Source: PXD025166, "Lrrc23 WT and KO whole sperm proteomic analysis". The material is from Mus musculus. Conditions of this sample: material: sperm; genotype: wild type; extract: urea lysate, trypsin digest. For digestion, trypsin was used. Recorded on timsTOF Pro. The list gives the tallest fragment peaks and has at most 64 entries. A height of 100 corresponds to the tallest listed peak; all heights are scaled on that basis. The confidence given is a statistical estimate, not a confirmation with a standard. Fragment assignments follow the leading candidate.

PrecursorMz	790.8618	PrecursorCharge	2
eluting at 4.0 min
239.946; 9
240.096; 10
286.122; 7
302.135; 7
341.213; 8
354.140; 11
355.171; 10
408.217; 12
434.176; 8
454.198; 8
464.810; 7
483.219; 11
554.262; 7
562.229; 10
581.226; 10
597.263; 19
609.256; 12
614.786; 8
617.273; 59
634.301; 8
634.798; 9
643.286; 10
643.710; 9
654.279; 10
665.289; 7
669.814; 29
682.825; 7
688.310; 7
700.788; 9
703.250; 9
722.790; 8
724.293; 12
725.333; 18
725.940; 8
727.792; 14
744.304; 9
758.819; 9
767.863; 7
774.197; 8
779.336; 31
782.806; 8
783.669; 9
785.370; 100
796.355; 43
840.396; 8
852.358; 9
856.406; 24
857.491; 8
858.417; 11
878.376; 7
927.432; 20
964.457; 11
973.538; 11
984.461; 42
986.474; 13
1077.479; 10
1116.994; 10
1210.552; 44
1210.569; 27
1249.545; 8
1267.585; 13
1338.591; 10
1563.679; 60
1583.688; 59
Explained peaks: [(354.140, "b4-NH3"), (597.263, "b6"), (617.273, "y5"), (634.301, "y13++"), (634.798, "y13++ iso1"), (654.279, "b7"), (669.814, "y14++"), (688.310, "y6"), (725.333, "b8"), (779.336, "b9-NH3"), (785.370, "y7"), (796.355, "b9"), (856.406, "y8"), (927.432, "y9"), (964.457, "b11"), (984.461, "y10"), (1210.552, "y12"), (1249.545, "y13-H2O"), (1267.585, "y13"), (1338.591, "y14")]
Peptide call: [+57.0215]-GQAGPEGAAPAPEEDK
Reliability: about even
Precursor neutral mass: 1579.709 Da